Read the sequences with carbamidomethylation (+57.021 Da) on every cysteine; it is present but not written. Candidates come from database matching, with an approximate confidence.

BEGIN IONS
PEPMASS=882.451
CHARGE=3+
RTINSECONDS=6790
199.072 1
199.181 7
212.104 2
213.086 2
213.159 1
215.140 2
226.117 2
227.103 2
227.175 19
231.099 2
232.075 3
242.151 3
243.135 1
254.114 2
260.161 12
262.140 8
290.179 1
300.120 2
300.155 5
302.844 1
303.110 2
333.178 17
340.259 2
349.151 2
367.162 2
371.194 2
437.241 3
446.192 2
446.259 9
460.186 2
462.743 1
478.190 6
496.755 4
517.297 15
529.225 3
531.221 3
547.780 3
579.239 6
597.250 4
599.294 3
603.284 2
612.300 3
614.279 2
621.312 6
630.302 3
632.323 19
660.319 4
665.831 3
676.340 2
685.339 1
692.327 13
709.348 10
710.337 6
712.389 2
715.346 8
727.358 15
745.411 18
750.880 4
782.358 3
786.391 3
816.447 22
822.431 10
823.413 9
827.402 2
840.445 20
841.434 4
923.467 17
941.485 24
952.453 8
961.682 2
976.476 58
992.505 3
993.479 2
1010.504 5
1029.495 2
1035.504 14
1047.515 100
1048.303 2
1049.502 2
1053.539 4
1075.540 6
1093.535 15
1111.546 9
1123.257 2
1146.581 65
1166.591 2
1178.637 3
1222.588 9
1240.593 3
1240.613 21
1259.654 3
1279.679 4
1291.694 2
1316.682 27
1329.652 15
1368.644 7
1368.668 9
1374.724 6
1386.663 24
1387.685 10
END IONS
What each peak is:
262.14 y2 +DK
333.18 y3 +A
446.26 y4 +L
517.30 y5 +A
632.32 y6 +D
745.41 y7 +L
816.45 y8 +A
976.48 y9 +C
1047.52 y10 +A
1146.58 y11 +V
1259.65 y12 +L
1316.68 y13 +G
226.12 b2 +QP
614.28 b6
727.36 b7 +L
840.45 b8 +L
941.49 b9 +T
1329.65 b13
1386.66 b14 +G
1029.50 y10-H2O
1166.59 y23-NH3++
367.16 b4-NH3
597.25 b6-NH3
709.35 b7-H2O
710.34 b7-NH3
822.43 b8-H2O
823.41 b8-NH3
923.47 b9-H2O
1010.50 b10-H2O
1111.55 b11-H2O
1240.61 b12-H2O
1368.67 b14-H2O
199.18 int(LL-CO)
213.09 int(ET-H2O)
213.16 int(LV)
215.14 int(TL)
227.18 int(LL)
231.10 int(ET)
232.08 int(AC)
242.15 int(AGL)
300.16 int(ALD)
303.11 int(ACA)
371.19 int(EAGL)
460.19 int(CALD)
Peptide matches: {"QPASETLLTSTEAGLVACALDALADK": "99%"}
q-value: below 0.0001; From protein: ABC transporter domain-containing protein (SMACR_09589, A0A8S8ZD37); Residues whose order the peaks leave open: Q1-P2, A3-T6, S10-A13, D25-K26

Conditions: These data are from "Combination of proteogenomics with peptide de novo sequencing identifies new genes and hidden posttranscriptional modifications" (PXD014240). The sample comes from Sordaria macrospora. Sample details: strain: R19027 (wild type); genotype: wild type; genome: PRJNA391581; material: mycelium; time: 7 days; medium: BMM liquid medium; method: trypsin digestion, pH 8. Peptides were generated by digestion with trypsin.